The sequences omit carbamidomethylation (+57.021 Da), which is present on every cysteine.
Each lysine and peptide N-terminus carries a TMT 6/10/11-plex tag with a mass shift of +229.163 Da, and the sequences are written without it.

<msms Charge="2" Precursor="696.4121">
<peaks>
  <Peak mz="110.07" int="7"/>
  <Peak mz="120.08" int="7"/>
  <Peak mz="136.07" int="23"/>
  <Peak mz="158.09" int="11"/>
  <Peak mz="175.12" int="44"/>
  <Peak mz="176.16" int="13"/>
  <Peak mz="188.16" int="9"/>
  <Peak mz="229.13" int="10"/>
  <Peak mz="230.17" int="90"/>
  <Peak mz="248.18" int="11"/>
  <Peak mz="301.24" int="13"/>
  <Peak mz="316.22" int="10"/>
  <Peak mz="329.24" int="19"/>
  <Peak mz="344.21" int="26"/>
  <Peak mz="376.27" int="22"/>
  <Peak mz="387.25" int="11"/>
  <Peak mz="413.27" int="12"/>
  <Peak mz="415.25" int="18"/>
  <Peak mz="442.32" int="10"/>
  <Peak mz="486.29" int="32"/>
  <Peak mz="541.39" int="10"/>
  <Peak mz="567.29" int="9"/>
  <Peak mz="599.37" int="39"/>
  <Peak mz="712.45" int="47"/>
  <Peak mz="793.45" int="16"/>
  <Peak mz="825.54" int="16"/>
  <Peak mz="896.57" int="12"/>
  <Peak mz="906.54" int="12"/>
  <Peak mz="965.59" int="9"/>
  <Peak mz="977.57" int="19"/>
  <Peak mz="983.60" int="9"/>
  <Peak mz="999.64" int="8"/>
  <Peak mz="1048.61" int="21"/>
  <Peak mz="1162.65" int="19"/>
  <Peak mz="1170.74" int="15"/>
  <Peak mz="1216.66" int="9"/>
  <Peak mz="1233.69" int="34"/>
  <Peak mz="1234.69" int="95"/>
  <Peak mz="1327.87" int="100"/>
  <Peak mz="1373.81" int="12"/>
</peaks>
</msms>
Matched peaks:
- y1, 175.12
- y5, 567.29
- y7, 793.45
- y8, 906.54
- y9, 977.57
- y10, 1048.61
- b1, 344.21
- b2, 415.25
- b3, 486.29
- b4, 599.37
- b5, 712.45
- b6, 825.54
- b7, 896.57
- b8, 983.60
- y1-NH3, 158.09
- y2-NH3, 229.13
- b8-H2O, 965.59
- a1, 316.22
- a2, 387.25
- imm. Y, 136.07
- tag ion, 230.17
Peptide call: NAAILIASYAR 99%
Modifications: only the fixed ones
Chemical formula: C60[13C]4H107N16[15N]O17
Theoretical neutral mass: 1390.8135 Da
Bonds covered: 9 of 10
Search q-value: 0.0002
Source protein: Uncharacterized protein (NEMVEDRAFT_v1g177548, A7RGF6)
Residues: 757-767
Neutral mass: 1390.810 Da

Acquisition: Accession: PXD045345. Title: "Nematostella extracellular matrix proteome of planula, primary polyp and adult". The specimen is from Nematostella vectensis. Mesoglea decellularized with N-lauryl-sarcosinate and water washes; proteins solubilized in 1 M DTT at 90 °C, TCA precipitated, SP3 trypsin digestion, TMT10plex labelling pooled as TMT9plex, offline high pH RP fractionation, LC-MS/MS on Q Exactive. Sample details: material: decellularized mesoglea (extracellular matrix). Digest: trypsin. The measurements were made on Q Exactive.